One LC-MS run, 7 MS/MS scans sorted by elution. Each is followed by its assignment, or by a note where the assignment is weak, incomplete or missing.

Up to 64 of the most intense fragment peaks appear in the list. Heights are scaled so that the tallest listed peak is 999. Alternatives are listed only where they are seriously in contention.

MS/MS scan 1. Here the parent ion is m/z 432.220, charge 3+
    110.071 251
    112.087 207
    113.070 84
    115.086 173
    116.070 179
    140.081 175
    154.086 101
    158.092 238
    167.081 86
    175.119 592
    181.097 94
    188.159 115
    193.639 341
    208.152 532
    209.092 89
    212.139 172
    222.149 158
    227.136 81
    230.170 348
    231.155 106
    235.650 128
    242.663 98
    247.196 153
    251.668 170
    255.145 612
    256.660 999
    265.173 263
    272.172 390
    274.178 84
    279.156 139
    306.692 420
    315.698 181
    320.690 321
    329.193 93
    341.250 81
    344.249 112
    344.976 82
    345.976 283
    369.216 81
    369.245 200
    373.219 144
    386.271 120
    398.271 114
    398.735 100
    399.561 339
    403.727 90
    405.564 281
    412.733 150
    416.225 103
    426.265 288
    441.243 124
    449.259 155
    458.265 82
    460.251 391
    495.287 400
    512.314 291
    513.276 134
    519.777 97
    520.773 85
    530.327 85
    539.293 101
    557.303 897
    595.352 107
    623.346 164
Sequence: (tmt)-RGS(ph)QPSTPR
Certainty: confident
Other possibilities: n/a
Fragment matches:
* 175.12 = y1
* 272.17 = y2
* 373.22 = y3
* 460.25 = y4
* 557.30 = y5
* 279.16 = y5++
* 386.27 = b1
* 193.64 = b1++
* 222.15 = b2++
* 158.09 = y1-NH3
* 255.15 = y2-NH3
* 539.29 = y5-H2O
* 426.27 = b2-NH3
* 512.31 = b3-H3PO4
* 256.66 = b3-H3PO4++
* 320.69 = b4-H3PO4++
* 369.22 = b5-H3PO4++
* 412.73 = b6-H3PO4++
* 399.56 = prec-H3PO4+++
* 112.09 = Imm-R-NH3
* 230.17 = tag ion

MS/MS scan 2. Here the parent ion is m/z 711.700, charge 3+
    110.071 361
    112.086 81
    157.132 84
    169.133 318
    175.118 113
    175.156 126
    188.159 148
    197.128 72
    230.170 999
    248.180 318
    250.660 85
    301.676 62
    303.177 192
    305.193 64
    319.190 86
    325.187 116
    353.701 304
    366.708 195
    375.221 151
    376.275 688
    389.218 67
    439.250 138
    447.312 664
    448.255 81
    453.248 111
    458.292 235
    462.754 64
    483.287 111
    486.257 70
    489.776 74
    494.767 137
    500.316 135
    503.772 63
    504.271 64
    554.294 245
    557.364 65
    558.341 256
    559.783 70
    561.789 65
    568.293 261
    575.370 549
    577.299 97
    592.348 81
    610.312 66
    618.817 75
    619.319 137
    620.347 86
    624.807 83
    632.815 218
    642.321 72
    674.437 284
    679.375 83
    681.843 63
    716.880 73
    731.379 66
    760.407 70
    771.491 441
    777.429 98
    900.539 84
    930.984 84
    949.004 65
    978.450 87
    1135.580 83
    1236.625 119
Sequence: (tmt)-NRHS(ph)AQTEEPVQAK(tmt)
Certainty: confident
Other possibilities: n/a
Fragment matches:
* 376.28 = y1
* 447.31 = y2
* 575.37 = y3
* 674.44 = y4
* 771.49 = y5
* 900.54 = y6
* 500.32 = b2
* 250.66 = b2++
* 319.19 = b3++
* 558.34 = y3-NH3
* 483.29 = b2-NH3
* 620.35 = b3-NH3
* 353.70 = b4-H3PO4++
* 777.43 = b5-H3PO4
* 389.22 = b5-H3PO4++
* 453.25 = b6-H3PO4++
* 503.77 = b7-H3PO4++
* 1135.58 = b8-H3PO4
* 568.29 = b8-H3PO4++
* 632.82 = b9-H3PO4++
* 169.13 = int. PV-CO
* 197.13 = int. PV
* 325.19 = int. PVQ
* 110.07 = Imm-H
* 112.09 = Imm-R-NH3
* 230.17 = tag ion
* 504.27 = b7-H3PO4++ M+1

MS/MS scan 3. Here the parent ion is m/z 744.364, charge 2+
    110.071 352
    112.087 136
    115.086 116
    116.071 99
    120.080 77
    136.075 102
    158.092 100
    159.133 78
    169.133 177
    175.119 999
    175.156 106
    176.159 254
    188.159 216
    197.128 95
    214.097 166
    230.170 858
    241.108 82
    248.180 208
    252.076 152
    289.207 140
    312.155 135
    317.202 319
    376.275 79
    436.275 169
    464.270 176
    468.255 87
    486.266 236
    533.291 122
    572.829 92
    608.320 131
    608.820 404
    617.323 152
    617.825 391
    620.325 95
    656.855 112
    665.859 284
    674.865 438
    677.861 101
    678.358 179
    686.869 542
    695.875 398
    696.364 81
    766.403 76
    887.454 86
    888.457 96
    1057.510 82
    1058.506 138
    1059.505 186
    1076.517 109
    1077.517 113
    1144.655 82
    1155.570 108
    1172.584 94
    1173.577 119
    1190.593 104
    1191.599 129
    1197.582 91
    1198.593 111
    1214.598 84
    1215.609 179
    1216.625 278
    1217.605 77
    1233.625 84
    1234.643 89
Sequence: (tmt)-SFS(ph)SQRPVDR
Certainty: likely
Other possibilities: (tmt)-SFSS(ph)QRPVDR (unlikely)
Fragment matches under the best match:
* 175.12 = y1
* 486.27 = y4
* 317.20 = b1
* 464.27 = b2
* 158.09 = y1-NH3
* 468.26 = y4-H2O
* 533.29 = b3-H3PO4
* 620.33 = b4-H3PO4
* 608.32 = b9-H3PO4++
* 289.21 = a1
* 436.28 = a2
* 312.16 = int. PVD
* 112.09 = Imm-R-NH3
* 120.08 = Imm-F
* 230.17 = tag ion

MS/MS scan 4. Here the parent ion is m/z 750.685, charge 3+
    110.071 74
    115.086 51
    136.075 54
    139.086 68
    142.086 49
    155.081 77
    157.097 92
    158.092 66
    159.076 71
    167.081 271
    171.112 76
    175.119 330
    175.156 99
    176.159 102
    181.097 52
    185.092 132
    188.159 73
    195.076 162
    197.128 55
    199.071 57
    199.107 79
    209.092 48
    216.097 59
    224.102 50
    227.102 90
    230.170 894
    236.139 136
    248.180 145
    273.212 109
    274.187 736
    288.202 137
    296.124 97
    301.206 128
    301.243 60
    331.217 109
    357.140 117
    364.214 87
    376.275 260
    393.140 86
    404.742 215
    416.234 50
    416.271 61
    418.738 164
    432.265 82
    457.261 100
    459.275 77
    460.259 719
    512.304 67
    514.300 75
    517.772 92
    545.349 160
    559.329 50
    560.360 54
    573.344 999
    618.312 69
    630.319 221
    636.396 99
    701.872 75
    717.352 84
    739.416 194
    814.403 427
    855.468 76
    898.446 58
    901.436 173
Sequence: (tmt)-TELPS(ph)PESAQSPSPSGDVR
Certainty: confident
Other possibilities: n/a
Fragment matches:
* 175.12 = y1
* 274.19 = y2
* 630.32 = y6
* 717.35 = y7
* 814.40 = y8
* 901.44 = y9
* 331.22 = b1
* 460.26 = b2
* 573.34 = b3
* 158.09 = y1-NH3
* 739.42 = b5-H3PO4
* 432.27 = a2
* 545.35 = a3
* 157.10 = int. SP-CO
* 159.08 = int. SA
* 167.08 = int. SP-H2O
* 185.09 = int. SP
* 199.11 = int. PE-CO
* 209.09 = int. PE-H2O
* 216.10 = int. QS
* 227.10 = int. PE
* 357.14 = int. PSGD
* 230.17 = tag ion

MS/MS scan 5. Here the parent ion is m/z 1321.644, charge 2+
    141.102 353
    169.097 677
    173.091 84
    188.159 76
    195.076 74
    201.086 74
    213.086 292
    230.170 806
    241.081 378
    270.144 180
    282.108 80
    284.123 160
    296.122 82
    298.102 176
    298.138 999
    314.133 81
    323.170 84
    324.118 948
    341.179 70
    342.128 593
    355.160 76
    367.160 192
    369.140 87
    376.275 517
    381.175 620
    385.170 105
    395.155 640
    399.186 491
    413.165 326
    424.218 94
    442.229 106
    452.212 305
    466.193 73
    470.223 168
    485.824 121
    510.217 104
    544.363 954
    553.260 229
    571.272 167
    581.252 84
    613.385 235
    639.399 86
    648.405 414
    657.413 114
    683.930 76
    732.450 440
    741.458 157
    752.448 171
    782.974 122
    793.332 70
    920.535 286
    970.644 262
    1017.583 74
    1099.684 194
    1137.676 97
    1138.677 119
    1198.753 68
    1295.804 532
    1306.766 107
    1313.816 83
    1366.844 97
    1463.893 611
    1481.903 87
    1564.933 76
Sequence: (ac)-SET(ph)APAETATPAPVEK(tmt)S(ph)PAK(tmt)
Certainty: likely
Other possibilities: (ac)-S(ph)ETAPAETATPAPVEK(tmt)S(ph)PAK(tmt) (unlikely)
Fragment matches under the best match:
* 376.28 = y1
* 544.36 = y3
* 613.39 = y4-H3PO4
* 970.64 = y5-H3PO4
* 1099.68 = y6-H3PO4
* 1198.75 = y7-H3PO4
* 1295.80 = y8-H3PO4
* 1366.84 = y9-H3PO4
* 1463.89 = y10-H3PO4
* 732.45 = y10-H3PO4++
* 1564.93 = y11-H3PO4
* 782.97 = y11-H3PO4++
* 1017.58 = y16-H3PO4++
* 241.08 = b2-H2O
* 342.13 = b3-H3PO4
* 413.17 = b4-H3PO4
* 510.22 = b5-H3PO4
* 581.25 = b6-H3PO4
* 270.14 = int. ATP
* 298.14 = int. PAE
* 399.19 = int. PAET
* 470.22 = int. PAETA
* 571.27 = int. PAETAT
* 230.17 = tag ion

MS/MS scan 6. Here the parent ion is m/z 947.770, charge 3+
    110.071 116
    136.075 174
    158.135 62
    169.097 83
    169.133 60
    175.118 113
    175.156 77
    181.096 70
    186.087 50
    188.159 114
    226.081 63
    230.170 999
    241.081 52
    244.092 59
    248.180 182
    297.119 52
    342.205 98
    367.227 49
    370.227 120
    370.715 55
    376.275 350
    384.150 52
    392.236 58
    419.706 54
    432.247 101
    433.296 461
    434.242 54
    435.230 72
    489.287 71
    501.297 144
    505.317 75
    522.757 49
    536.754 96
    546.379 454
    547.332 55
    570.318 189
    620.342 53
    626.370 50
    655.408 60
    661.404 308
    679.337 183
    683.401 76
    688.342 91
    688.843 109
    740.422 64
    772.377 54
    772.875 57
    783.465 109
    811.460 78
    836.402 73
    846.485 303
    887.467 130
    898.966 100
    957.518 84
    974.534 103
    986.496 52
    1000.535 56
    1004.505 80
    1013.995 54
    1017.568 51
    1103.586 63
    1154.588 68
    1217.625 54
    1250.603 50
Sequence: (tmt)-RDS(ph)LGAYAS(ph)QDANEQGQDLGK(tmt)
Certainty: probable
Other possibilities: (tmt)-RDS(ph)LGAY(ph)ASQDANEQGQDLGK(tmt) (unlikely)
Fragment matches under the best match:
* 376.28 = y1
* 433.30 = y2
* 546.38 = y3
* 661.40 = y4
* 846.49 = y6
* 1103.59 = y8
* 1217.63 = y9
* 501.30 = b2
* 419.71 = b5++
* 536.75 = b7++
* 957.52 = y7-NH3
* 836.40 = y14-H3PO4++
* 570.32 = b3-H3PO4
* 683.40 = b4-H3PO4
* 342.21 = b4-H3PO4++
* 740.42 = b5-H3PO4
* 370.72 = b5-H3PO4++
* 811.46 = b6-H3PO4
* 186.09 = int. AN
* 244.09 = int. QD
* 136.08 = Imm-Y
* 230.17 = tag ion

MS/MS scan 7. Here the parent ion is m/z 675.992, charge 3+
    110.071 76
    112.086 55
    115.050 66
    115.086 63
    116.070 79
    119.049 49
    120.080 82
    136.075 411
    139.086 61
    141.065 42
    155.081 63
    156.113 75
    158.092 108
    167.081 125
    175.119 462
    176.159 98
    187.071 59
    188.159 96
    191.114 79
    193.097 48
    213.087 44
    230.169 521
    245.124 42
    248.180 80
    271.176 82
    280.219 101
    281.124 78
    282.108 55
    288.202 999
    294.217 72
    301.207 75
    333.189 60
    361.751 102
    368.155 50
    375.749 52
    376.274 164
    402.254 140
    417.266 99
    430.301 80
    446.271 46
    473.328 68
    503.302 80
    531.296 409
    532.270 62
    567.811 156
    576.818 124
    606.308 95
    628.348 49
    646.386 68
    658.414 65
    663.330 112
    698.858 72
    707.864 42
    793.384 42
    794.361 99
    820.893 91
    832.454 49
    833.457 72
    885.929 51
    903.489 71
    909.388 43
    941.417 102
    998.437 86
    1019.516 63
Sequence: (tmt)-K(tmt)YT(ph)GEDFDEDLR
Certainty: confident
Other possibilities: n/a
Fragment matches:
* 175.12 = y1
* 288.20 = y2
* 532.27 = y4
* 794.36 = y6
* 909.39 = y7
* 294.22 = b1++
* 375.75 = b2++
* 158.09 = y1-NH3
* 271.18 = y2-NH3
* 417.27 = b3-H3PO4++
* 567.81 = b6-H3PO4++
* 698.86 = b8-H3PO4++
* 820.89 = b10-H3PO4++
* 112.09 = Imm-R-NH3
* 120.08 = Imm-F
* 136.08 = Imm-Y
* 230.17 = tag ion

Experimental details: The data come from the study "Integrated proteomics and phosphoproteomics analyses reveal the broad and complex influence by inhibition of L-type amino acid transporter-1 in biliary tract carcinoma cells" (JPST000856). In terms of species, the sample is from Homo sapiens. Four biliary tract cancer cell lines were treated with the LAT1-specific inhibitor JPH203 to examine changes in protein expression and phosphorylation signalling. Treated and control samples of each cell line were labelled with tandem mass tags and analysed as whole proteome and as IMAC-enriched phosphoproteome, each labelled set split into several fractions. Conditions of this sample: strain: KKU-213; material: biliary tract cancer cells; extract: IMAC phosphopeptide enrichment. The digestion used trypsin. Run on Q Exactive.